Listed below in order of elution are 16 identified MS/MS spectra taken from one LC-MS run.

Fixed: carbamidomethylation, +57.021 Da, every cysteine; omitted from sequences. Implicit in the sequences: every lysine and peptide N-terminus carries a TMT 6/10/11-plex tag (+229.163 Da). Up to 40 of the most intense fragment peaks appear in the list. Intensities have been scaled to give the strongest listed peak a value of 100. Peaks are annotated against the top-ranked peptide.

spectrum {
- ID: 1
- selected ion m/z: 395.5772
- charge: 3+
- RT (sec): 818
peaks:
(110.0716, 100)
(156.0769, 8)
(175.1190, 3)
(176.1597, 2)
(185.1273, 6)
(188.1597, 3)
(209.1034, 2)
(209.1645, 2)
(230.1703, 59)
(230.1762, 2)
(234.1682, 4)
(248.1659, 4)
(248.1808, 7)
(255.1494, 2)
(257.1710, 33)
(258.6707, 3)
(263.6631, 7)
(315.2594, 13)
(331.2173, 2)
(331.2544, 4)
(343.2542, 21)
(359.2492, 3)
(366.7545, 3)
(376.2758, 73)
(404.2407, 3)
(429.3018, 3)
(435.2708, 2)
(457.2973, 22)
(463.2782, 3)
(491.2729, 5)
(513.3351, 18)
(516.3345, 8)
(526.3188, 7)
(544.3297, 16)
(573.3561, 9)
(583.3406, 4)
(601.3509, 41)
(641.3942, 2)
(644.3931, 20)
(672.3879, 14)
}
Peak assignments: 376.28 y1 | 513.34 y2 | 257.17 y2²⁺ | 641.39 y4 | 343.25 b1 | 457.30 b2 | 544.33 b3 | 601.35 b4 | 672.39 b5 | 359.25 y1-NH3 | 526.32 b3-H2O | 583.34 b4-H2O | 315.26 a1 | 429.30 a2 | 516.33 a3 | 573.36 a4 | 644.39 a5 | 209.10 int AH | 110.07 immonium H | 230.17 tag ion
ID: INSGAHK (secure, 99%)
Order not fixed by the main ion series: none

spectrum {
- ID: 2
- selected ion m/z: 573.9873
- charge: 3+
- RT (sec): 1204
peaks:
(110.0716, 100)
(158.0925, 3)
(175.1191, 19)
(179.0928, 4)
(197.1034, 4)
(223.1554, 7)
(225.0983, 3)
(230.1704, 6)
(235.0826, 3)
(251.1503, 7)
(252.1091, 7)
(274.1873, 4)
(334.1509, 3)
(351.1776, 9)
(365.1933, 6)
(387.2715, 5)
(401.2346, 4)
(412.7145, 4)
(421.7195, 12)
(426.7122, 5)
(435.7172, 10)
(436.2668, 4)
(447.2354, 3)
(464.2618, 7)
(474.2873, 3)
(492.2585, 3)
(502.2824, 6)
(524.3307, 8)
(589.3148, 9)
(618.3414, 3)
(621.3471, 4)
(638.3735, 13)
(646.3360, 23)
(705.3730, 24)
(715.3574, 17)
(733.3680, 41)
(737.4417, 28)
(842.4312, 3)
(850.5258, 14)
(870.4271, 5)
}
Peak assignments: 175.12 y1 | 274.19 y2 | 387.27 y3 | 524.33 y4 | 638.37 y5 | 737.44 y6 | 850.53 y7 | 401.23 b2 | 502.28 b3 | 589.31 b4 | 646.34 b5 | 733.37 b6 | 870.43 b7 | 435.72 b7²⁺ | 492.26 b8²⁺ | 158.09 y1-NH3 | 621.35 y5-NH3 | 715.36 b6-H2O | 426.71 b7-H2O²⁺ | 474.29 a3 | 618.34 a5 | 705.37 a6 | 842.43 a7 | 197.10 int SH-CO | 223.16 int HI-CO | 225.10 int SH | 251.15 int HI | 252.11 int NH | 351.18 int VNH | 365.19 int NHL | 464.26 int HIVN | 110.07 immonium H | 230.17 tag ion
ID: GNTSGSHIVNHLVR (secure, 99%)
Order not fixed by the main ion series: G1-N2

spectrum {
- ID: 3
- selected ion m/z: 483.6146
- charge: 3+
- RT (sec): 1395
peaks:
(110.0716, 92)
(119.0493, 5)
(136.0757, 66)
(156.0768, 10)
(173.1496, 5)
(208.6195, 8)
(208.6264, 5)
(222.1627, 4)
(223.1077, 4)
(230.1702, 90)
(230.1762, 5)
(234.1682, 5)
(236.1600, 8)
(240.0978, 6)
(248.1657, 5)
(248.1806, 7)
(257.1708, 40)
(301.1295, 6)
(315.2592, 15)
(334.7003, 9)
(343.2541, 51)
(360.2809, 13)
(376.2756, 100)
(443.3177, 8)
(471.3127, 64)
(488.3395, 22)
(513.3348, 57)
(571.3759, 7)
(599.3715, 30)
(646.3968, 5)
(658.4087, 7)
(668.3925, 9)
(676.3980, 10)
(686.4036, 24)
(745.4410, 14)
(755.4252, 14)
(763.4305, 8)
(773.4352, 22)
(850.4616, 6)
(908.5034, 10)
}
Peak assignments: 376.28 y1 | 513.33 y2 | 257.17 y2²⁺ | 676.40 y3 | 763.43 y4 | 850.46 y5 | 343.25 b1 | 471.31 b2 | 599.37 b3 | 686.40 b4 | 773.44 b5 | 668.39 b4-H2O | 755.43 b5-H2O | 315.26 a1 | 443.32 a2 | 571.38 a3 | 658.41 a4 | 745.44 a5 | 301.13 int YH | 110.07 immonium H | 136.08 immonium Y | 230.17 tag ion
ID: LQQSSYHK (secure, 99%)
Order not fixed by the main ion series: none

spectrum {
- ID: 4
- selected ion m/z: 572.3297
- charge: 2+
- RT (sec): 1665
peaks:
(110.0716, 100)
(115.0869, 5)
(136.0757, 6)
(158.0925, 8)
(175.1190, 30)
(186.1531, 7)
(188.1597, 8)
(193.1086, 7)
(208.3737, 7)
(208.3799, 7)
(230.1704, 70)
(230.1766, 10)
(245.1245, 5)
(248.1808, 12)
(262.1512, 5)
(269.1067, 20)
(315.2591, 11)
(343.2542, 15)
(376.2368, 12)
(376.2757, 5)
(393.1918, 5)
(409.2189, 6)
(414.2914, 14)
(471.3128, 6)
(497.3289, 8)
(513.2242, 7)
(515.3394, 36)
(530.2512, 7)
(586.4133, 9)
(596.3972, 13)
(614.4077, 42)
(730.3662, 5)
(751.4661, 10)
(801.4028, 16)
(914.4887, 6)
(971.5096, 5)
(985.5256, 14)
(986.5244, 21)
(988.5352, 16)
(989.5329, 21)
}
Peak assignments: 175.12 y1 | 262.15 y2 | 393.19 y3 | 530.25 y4 | 730.37 y6 | 801.40 y7 | 343.25 b1 | 414.29 b2 | 515.34 b3 | 614.41 b4 | 751.47 b5 | 376.24 b5²⁺ | 158.09 y1-NH3 | 245.12 y2-NH3 | 513.22 y4-NH3 | 497.33 b3-H2O | 596.40 b4-H2O | 315.26 a1 | 586.41 a4 | 269.11 int HM | 409.22 int ATVH | 110.07 immonium H | 230.17 tag ion
ID: LATVHMSR (secure, 99%)
Order not fixed by the main ion series: none

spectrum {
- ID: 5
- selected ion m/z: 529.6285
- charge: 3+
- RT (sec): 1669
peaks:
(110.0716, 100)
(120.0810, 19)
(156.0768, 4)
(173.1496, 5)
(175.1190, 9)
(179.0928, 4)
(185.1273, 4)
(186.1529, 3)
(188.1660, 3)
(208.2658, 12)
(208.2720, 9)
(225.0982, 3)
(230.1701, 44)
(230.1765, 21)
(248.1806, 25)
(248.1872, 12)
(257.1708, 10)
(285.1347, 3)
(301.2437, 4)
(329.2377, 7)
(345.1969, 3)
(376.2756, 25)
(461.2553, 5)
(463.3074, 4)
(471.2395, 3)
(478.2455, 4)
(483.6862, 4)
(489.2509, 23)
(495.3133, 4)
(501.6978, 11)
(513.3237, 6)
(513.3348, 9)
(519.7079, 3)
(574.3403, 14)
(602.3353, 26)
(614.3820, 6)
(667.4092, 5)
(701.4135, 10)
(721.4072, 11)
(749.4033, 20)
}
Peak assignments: 376.28 y1 | 513.33 y2 | 257.17 y2²⁺ | 614.38 y3 | 701.41 y4 | 345.20 b1 | 489.25 b3 | 602.34 b4 | 749.40 b5 | 471.24 b3-H2O | 478.25 b7-H2O²⁺ | 461.26 a3 | 574.34 a4 | 721.41 a5 | 225.10 int HS | 285.13 int FH | 110.07 immonium H | 120.08 immonium F | 230.17 tag ion
ID: DGSLFHSTHK (secure, 99%)
Order not fixed by the main ion series: G2-S3

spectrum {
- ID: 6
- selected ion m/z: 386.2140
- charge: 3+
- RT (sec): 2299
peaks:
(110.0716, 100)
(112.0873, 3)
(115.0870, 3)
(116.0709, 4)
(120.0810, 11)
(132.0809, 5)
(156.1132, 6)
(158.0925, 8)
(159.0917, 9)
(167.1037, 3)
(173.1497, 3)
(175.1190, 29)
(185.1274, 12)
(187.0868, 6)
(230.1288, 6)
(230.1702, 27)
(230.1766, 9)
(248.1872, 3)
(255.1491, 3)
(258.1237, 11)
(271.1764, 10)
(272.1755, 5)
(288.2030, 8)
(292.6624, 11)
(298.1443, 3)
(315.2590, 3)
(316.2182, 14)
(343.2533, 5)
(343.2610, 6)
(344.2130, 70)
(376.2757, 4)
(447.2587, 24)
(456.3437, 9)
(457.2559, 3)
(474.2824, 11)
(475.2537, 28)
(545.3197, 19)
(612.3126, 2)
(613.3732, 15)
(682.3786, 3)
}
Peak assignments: 175.12 y1 | 288.20 y2 | 474.28 y3 | 545.32 y4 | 682.38 y5 | 344.21 b1 | 475.25 b2 | 612.31 b3 | 158.09 y1-NH3 | 271.18 y2-NH3 | 457.26 y3-NH3 | 298.14 b3-NH3²⁺ | 316.22 a1 | 447.26 a2 | 230.13 int AW-CO | 258.12 int AW | 110.07 immonium H | 112.09 immonium R-NH3 | 159.09 immonium W | 230.17 tag ion
ID: NMHAWLR (secure, 99%)
Order not fixed by the main ion series: none

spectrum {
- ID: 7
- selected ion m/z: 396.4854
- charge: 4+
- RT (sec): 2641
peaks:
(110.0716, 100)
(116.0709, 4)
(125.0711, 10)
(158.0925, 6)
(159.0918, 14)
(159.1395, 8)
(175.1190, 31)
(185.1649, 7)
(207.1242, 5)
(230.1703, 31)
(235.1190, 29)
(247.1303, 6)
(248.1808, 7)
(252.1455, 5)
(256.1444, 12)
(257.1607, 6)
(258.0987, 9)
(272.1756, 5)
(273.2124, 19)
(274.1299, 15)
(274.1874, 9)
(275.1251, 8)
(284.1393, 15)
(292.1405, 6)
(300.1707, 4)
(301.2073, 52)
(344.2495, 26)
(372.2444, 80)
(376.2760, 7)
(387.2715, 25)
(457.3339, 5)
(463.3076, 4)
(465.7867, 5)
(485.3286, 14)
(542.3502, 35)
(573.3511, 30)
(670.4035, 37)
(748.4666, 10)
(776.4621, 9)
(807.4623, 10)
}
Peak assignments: 175.12 y1 | 274.19 y2 | 387.27 y3 | 573.35 y4 | 670.40 y5 | 807.46 y6 | 301.21 b1 | 372.24 b2 | 485.33 b3 | 542.35 b4 | 776.46 b6 | 158.09 y1-NH3 | 257.16 y2-NH3 | 273.21 a1 | 344.25 a2 | 457.33 a3 | 748.47 a6 | 207.12 int PH-CO | 235.12 int PH | 247.13 int HH-CO | 256.14 int PW-CO | 272.18 int WL-CO | 275.13 int HH | 284.14 int PW | 292.14 int GPH | 300.17 int WL | 110.07 immonium H | 159.09 immonium W | 230.17 tag ion
ID: AALGPHHPWLVR (secure, 99%)
Order not fixed by the main ion series: P5-H6

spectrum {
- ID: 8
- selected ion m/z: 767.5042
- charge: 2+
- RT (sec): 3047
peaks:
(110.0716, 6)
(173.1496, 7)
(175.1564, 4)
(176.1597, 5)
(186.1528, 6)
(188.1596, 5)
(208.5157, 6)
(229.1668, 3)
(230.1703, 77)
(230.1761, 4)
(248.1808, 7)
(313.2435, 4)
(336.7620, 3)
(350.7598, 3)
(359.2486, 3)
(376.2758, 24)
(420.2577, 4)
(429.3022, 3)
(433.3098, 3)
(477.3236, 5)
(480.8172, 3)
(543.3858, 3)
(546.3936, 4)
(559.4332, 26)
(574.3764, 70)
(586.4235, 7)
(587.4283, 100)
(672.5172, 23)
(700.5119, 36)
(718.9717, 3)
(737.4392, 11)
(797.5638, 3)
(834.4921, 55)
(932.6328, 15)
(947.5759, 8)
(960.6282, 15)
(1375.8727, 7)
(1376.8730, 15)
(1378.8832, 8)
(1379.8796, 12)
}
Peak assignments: 376.28 y1 | 477.32 y2 | 574.38 y3 | 737.44 y4 | 834.49 y5 | 947.58 y6 | 587.43 b1 | 700.51 b2 | 797.56 b3 | 960.63 b4 | 480.82 b4²⁺ | 359.25 y1-NH3 | 559.43 a1 | 672.52 a2 | 932.63 a4 | 230.17 tag ion
ID: KIPYPTK (secure, 99%)
Order not fixed by the main ion series: none

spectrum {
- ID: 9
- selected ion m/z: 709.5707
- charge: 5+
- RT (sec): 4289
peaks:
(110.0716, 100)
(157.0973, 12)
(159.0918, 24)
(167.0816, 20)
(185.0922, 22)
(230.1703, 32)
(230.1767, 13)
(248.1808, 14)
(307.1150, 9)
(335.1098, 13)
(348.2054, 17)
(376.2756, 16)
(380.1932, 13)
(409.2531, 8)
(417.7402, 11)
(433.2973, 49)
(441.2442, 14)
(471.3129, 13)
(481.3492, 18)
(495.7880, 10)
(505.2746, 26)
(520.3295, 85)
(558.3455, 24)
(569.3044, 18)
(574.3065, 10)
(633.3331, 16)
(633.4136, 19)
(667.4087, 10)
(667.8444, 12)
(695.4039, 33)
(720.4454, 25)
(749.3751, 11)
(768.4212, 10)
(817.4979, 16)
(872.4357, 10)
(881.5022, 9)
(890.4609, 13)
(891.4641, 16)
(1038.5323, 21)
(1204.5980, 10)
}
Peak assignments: 376.28 y1 | 433.30 y2 | 520.33 y3 | 633.41 y4 | 720.45 y5 | 817.50 y6 | 409.25 y6²⁺ | 471.31 b3 | 558.35 b4 | 695.40 b5 | 348.21 b5²⁺ | 441.24 b6²⁺ | 505.27 b7²⁺ | 569.30 b8²⁺ | 633.33 b9²⁺ | 872.44 b13²⁺ | 667.84 b10-H2O²⁺ | 749.38 b11-H2O²⁺ | 667.41 a5 | 157.10 int PS-CO | 167.08 int PS-H2O | 185.09 int PS | 110.07 immonium H | 159.09 immonium W | 230.17 tag ion
ID: AAVSHWQQQSYLDSGIHSGATTTAPSLSGK (probable, 90%)
Order not fixed by the main ion series: A1-V3, S10-D13, S14-A24

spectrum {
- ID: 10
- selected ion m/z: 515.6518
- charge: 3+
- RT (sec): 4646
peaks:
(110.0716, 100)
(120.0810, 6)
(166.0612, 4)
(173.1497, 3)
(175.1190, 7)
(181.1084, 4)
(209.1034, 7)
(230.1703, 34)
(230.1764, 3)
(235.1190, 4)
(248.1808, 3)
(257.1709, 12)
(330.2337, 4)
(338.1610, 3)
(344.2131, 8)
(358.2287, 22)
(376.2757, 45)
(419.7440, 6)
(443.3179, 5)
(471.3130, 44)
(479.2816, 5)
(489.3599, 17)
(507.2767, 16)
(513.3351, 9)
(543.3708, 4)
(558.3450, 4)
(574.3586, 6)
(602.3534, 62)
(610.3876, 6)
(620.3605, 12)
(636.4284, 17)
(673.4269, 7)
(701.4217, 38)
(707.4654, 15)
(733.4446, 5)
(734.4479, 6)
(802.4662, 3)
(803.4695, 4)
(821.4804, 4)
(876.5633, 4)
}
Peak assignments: 376.28 y1 | 489.36 y2 | 636.43 y3 | 707.47 y4 | 358.23 b1 | 471.31 b2 | 602.35 b3 | 701.42 b4 | 419.74 b5²⁺ | 330.23 a1 | 443.32 a2 | 574.36 a3 | 673.43 a4 | 181.11 int HA-CO | 209.10 int HA | 110.07 immonium H | 120.08 immonium F | 230.17 tag ion
ID: QLMVHAFIK (secure, 99%)
Order not fixed by the main ion series: none

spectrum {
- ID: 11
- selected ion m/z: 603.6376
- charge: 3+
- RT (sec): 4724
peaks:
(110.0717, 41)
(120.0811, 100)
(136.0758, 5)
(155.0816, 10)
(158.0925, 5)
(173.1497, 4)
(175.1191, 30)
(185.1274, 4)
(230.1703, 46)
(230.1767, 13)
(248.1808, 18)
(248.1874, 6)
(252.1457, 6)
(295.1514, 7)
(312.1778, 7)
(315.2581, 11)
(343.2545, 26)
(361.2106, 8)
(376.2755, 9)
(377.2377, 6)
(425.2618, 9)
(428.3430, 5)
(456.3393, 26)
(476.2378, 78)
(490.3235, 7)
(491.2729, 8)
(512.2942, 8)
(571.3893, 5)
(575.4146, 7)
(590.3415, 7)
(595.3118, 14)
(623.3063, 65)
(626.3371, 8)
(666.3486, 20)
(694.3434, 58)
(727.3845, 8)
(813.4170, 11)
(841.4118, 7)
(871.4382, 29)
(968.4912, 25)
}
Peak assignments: 175.12 y1 | 312.18 y2 | 425.26 y3 | 512.29 y4 | 626.34 y5 | 727.38 y6 | 871.44 y8 | 968.49 y9 | 361.21 b1 | 476.24 b2 | 623.31 b3 | 694.34 b4 | 841.41 b5 | 158.09 y1-NH3 | 295.15 y2-NH3 | 595.31 a3 | 666.35 a4 | 813.42 a5 | 155.08 int PG | 110.07 immonium H | 120.08 immonium F | 230.17 tag ion
ID: MDFAFPGSTNSLHR (secure, 99%)
Order not fixed by the main ion series: G7-S8

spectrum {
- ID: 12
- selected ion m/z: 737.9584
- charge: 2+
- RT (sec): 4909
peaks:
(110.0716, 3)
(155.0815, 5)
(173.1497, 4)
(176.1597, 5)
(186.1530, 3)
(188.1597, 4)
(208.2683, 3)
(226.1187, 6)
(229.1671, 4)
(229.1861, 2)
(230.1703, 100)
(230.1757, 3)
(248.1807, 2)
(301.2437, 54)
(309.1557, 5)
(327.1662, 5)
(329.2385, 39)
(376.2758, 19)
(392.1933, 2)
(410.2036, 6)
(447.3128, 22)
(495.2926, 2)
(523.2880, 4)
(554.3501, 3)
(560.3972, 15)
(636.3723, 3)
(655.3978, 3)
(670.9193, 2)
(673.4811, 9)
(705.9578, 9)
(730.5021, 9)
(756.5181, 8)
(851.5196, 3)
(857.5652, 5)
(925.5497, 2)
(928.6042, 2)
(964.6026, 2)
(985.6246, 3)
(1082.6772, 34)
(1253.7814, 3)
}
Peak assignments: 376.28 y1 | 447.31 y2 | 560.40 y3 | 673.48 y4 | 329.24 b1 | 554.35 b4 | 655.40 b5 | 756.52 y5-CH4SO | 857.57 y6-CH4SO | 928.60 y7-CH4SO | 985.62 y8-CH4SO | 1082.68 y9-CH4SO | 851.52 b7-CH4SO | 964.60 b8-CH4SO | 301.24 a1 | 705.96 p-CH4SO²⁺ | 226.12 int PGA | 327.17 int PGAT | 230.17 tag ion
ID: VPGATM(ox)LLAK (secure, 99%)
Order not fixed by the main ion series: P2-A4

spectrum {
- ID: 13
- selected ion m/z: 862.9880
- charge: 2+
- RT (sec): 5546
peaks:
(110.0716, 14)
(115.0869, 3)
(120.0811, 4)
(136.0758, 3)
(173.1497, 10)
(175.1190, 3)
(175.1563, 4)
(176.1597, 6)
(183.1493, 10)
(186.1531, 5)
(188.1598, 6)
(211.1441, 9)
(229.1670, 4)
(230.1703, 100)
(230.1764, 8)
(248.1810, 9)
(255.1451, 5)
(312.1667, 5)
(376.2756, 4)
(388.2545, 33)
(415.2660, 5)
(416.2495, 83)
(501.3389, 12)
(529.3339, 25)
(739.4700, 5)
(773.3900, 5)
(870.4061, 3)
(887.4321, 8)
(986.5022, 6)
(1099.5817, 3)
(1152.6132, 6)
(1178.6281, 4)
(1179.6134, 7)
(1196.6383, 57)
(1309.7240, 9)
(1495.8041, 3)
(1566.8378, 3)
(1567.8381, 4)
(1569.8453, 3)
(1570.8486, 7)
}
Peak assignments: 175.12 y1 | 773.39 y8 | 887.43 y9 | 986.50 y10 | 1099.58 y11 | 1196.64 y12 | 1309.72 y13 | 416.25 b1 | 529.33 b2 | 739.47 b4 | 255.15 y2-NH3 | 312.17 y3-NH3 | 870.41 y9-NH3 | 1178.63 y12-H2O | 1179.61 y12-NH3 | 388.25 a1 | 501.34 a2 | 183.15 int IP-CO | 211.14 int IP | 230.17 tag ion
ID: WIPLVNGGTTQGPR (secure, 99%)
Order not fixed by the main ion series: G7-P13

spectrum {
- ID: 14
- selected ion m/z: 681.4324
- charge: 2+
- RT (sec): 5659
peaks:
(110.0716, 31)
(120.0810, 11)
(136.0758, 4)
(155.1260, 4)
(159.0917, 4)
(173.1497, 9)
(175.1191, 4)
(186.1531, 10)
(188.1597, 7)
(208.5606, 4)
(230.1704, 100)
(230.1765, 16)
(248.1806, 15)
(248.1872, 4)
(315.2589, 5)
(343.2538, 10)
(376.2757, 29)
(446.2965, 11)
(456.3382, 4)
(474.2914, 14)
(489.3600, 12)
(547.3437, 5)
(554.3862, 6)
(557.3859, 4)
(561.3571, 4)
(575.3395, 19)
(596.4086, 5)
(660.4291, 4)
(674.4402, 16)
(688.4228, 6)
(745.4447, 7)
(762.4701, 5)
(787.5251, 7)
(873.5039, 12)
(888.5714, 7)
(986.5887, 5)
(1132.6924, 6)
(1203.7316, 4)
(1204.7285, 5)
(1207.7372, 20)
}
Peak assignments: 376.28 y1 | 489.36 y2 | 674.44 y4 | 787.53 y5 | 888.57 y6 | 474.29 b2 | 575.34 b3 | 688.42 b4 | 745.44 b5 | 873.50 b6 | 986.59 b7 | 446.30 a2 | 547.34 a3 | 660.43 a4 | 120.08 immonium F | 230.17 tag ion
ID: PFTLGQLK (probable, 85%)
Order not fixed by the main ion series: P1-F2

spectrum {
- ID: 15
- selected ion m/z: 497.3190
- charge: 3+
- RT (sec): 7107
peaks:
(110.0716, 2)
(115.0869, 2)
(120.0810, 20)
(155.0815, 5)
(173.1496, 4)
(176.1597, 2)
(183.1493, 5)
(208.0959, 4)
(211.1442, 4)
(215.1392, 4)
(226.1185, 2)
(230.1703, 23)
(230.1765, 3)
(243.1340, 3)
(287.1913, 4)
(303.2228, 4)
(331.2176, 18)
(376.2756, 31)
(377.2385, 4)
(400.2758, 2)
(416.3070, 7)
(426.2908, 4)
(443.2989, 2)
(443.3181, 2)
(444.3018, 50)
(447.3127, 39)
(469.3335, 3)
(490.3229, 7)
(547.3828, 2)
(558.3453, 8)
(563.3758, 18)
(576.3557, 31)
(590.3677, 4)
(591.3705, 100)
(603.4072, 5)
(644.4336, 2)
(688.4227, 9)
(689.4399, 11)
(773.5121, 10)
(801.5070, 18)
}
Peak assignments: 376.28 y1 | 447.31 y2 | 576.36 y3 | 689.44 y4 | 331.22 b1 | 444.30 b2 | 591.37 b3 | 688.42 b4 | 801.51 b5 | 558.35 y3-H2O | 426.29 b2-H2O | 303.22 a1 | 416.31 a2 | 563.38 a3 | 773.51 a5 | 183.15 int PL-CO | 211.14 int PL | 215.14 int IE-CO | 243.13 int IE | 120.08 immonium F | 230.17 tag ion
ID: TLFPLIEAK (secure, 99%)
Order not fixed by the main ion series: none

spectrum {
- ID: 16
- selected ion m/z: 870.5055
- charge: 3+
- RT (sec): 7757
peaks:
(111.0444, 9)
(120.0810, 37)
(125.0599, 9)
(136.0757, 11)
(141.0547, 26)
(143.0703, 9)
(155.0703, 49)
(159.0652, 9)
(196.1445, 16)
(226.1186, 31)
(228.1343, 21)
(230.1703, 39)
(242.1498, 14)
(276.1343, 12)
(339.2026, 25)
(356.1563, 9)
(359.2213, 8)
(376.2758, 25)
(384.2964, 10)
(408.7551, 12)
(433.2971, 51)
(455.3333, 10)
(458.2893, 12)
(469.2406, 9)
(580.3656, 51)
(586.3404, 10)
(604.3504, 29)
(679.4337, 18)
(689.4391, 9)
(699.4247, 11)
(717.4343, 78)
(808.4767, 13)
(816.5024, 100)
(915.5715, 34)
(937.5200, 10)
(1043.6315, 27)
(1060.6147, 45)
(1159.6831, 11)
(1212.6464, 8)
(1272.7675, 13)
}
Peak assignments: 376.28 y1 | 433.30 y2 | 580.37 y3 | 679.43 y4 | 808.48 y5 | 937.52 y6 | 1212.65 y8 | 604.35 b4 | 717.43 b5 | 816.50 b6 | 915.57 b7 | 1043.63 b8 | 586.34 b4-H2O | 699.42 b5-H2O | 689.44 a5 | 228.13 int VQ | 242.15 int QL | 276.13 int QF | 120.08 immonium F | 230.17 tag ion
ID: SLSSLVVQLLQFQEEVFGK (secure, 99%)
Order not fixed by the main ion series: S1-S4, L9-Q11, F12-Q13

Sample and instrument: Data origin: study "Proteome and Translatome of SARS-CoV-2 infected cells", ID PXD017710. The sample was taken from Homo sapiens. Digested with trypsin. Instrument and fragmentation method: Q Exactive HF, HCD.